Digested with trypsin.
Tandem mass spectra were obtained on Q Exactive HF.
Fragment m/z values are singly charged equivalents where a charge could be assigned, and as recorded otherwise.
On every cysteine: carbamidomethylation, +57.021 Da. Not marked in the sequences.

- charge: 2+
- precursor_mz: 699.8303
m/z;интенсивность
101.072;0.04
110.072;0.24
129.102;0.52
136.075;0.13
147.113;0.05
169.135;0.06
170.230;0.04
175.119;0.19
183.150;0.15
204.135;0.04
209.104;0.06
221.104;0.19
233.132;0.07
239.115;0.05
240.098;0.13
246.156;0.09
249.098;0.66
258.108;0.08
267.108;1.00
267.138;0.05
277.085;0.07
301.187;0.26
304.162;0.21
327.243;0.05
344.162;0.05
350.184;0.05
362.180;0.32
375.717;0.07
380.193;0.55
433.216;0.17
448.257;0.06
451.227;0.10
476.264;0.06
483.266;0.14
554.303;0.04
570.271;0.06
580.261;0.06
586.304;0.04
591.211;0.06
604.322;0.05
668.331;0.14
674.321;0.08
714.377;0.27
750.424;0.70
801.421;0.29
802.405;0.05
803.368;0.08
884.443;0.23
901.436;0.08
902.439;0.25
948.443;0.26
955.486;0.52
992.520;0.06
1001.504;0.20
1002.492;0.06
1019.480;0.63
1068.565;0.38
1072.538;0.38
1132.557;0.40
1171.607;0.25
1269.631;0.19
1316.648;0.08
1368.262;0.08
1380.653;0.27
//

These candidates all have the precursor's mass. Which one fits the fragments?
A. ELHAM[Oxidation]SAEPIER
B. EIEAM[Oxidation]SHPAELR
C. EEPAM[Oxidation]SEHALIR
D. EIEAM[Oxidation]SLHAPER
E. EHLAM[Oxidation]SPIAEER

EHLAM[Oxidation]SPIAEER, candidate E. b and y ions with a match: 9 for A, 2 for B, 2 for C, 3 for D and 11 for E.

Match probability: 0.90
Explained peaks: Imm-H 110.072 | y1+ 175.119 | a2+ 239.115 | b2-H2O+ 249.098 | b2+ 267.108 | y2+ 304.162 | b3-H2O+ 362.180 | b3+ 380.193 | b4-H2O+ 433.216 | b4+ 451.227 | b5-H2O+ 580.261 | y6+ 714.377 | y7+ 801.421 | y8-CH4SO+ 884.443 | y8+ 948.443 | y9-CH4SO+ 955.486 | y9+ 1019.480 | y10-CH4SO+ 1068.565 | y10+ 1132.557 | y11+ 1269.631